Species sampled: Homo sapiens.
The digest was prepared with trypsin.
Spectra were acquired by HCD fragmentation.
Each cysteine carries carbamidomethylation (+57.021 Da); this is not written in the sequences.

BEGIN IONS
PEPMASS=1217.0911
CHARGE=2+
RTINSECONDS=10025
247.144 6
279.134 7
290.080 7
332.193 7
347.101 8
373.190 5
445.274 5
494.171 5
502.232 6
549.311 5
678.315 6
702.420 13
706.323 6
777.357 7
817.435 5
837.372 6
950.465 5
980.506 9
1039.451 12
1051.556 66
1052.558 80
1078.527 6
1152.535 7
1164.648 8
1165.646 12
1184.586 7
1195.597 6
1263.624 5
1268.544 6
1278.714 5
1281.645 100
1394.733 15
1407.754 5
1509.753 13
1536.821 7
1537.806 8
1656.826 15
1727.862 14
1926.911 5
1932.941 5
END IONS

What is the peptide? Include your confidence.
VLCQ(deam)GFAFDIPGFYDSGLLQGK [0.99]

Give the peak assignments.
internal CQ(deam)	290.080
y3	332.193
internal CQ(deam)G	347.101
b3	373.190
y4	445.274
internal CQ(deam)GF	494.171
b4	502.232
y7	702.420
b6	706.323
b7	777.357
y8	817.435
y9	980.506
b9	1039.451
b10	1152.535
y11	1184.586
y12-18	1263.624
y12	1281.645
y13	1394.733
y14	1509.753
y15	1656.826
y16	1727.862

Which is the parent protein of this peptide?
Ribosyldihydronicotinamide dehydrogenase [quinone] (NQO2, P16083), residues 120 to 141.

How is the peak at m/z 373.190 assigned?
Peak at m/z 373.190, assigned b3: the first 3 residues (VLC), charge 1+.

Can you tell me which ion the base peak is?
m/z 1281.645 represents y12, namely the last 12 residues (PGFYDSGLLQGK), charge 1+.